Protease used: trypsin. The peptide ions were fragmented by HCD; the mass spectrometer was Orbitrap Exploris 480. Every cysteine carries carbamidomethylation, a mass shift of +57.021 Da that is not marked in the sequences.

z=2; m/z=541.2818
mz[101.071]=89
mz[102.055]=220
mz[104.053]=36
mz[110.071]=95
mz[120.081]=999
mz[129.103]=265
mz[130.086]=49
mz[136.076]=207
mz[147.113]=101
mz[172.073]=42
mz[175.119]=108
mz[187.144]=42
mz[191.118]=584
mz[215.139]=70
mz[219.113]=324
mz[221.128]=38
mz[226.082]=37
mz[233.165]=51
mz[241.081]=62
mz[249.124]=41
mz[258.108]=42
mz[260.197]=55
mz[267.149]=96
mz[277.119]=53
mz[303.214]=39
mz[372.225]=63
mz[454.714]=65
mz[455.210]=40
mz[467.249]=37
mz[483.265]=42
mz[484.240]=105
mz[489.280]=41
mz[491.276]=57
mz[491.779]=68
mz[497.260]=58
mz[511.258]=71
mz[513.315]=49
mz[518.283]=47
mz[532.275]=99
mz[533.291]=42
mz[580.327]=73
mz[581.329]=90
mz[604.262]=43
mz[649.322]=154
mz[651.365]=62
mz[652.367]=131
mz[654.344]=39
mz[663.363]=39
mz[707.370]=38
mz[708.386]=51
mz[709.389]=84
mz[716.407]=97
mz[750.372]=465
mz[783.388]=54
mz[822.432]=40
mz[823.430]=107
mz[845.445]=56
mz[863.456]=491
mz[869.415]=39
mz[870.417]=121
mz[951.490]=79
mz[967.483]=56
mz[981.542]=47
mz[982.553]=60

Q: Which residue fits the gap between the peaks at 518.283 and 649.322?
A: Gap of 131.039 observed, consistent with residue mass 131.040 for methionine (M).

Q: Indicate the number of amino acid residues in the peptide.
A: Number of residues: 9.

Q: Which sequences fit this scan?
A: AFLTMEELK
Conf.: almost certain, 99%

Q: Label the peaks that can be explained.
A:
* 102.055 = E immonium
* 104.053 = M immonium
* 120.081 = F immonium
* 129.103 = y1-18
* 130.086 = y1-17
* 147.113 = y1
* 187.144 = internal-LT-28
* 191.118 = a2
* 215.139 = internal-LT
* 219.113 = b2
* 260.197 = y2
* 518.283 = y4
* 532.275 = parent-18^2+
* 649.322 = y5
* 750.372 = y6
* 845.445 = y7-18
* 863.456 = y7

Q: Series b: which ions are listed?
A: b2.